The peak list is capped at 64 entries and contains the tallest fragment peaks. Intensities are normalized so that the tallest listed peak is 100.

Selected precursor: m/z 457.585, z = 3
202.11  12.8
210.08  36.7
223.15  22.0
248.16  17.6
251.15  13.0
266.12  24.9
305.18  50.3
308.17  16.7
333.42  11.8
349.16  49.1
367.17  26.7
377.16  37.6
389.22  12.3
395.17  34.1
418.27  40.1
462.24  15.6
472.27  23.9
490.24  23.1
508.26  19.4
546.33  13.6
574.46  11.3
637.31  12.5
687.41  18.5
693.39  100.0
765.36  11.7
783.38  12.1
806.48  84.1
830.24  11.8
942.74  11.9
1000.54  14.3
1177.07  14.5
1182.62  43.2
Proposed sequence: GIEAGHIFQLGTK (confidence 99%)
Molecular formula: C62H99N17O18
Bonds covered: 8 of 12
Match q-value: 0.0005
Protein: Proline--tRNA ligase (proS, B1XP53)
Measured neutral mass: 1369.733 Da
What each peak is: 223.15 int(HI-CO); 248.16 y2; 251.15 int(HI); 266.12 int(AGH); 305.18 y3; 308.17 int(GHI); 389.22 int(IFQ); 395.17 int(EAGH); 418.27 y4; 472.27 y8 2+; 546.33 y5; 693.39 y6; 806.48 y7; 1000.54 y9; 1182.62 y11-H2O

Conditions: Organisms in this study: Synechococcus sp. and Picosynechococcus sp. PCC 7002. Sample conditions: strain: PCC 7002; material: cells; medium: A+ medium, 37 °C, continuous light; treatment: biotin-phenol 2.5 mM 30 min then H2O2 10 mM 1 min (APEX2 labelling); extract: streptavidin enrichment of biotinylated proteins, on-bead trypsin digest. The digestion used trypsin. Spectra were acquired on Q Exactive HF-X. Peaks come from MaxQuant's processed lists, in which most multiply charged fragments are given as 1+.